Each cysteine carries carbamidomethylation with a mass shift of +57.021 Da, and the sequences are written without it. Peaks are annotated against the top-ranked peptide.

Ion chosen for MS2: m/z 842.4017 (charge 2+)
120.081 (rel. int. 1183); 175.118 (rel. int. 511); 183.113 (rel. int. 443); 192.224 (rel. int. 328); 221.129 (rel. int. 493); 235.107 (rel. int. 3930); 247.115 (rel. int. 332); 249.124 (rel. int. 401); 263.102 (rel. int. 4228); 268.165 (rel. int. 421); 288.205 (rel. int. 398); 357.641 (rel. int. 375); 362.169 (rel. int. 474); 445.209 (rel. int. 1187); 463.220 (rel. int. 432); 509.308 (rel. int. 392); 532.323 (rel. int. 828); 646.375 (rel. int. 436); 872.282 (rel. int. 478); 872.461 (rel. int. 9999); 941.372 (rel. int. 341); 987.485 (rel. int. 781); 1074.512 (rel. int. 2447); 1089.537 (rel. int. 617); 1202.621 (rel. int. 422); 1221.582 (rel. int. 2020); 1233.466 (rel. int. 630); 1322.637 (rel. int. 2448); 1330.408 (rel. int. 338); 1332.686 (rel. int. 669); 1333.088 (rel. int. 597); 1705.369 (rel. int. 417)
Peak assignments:
y1+: 175.118
y2+: 288.205
y4+: 532.323
y5+: 646.375
y7+: 872.461
y8+: 987.485
y9+: 1074.512
y10+: 1221.582
y11+: 1322.637
b2+: 263.102
b3+: 362.169
b4+: 463.220
b4-H2O+: 445.209
a2+: 235.107
internal-TF-CO: 221.129
internal-TF: 249.124
imm. F: 120.081
Peptide matches:
1. DFVTFSDPENPFIR, high, 99%
Mods: none
Calculated mass: 1682.7940 Da
Mass error: -3.1 ppm
Backbone bonds with an ion: 10 of 13
Measured neutral mass: 1682.789 Da
Order not fixed by the main ion series: D1-F2, P8-E9, P11-F12

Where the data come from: The sample derives from Verticillium dahliae JR2. The digestion used trypsin. The instrument used was Q Exactive HF. Fragment m/z values are singly charged equivalents where a charge could be assigned, and as recorded otherwise.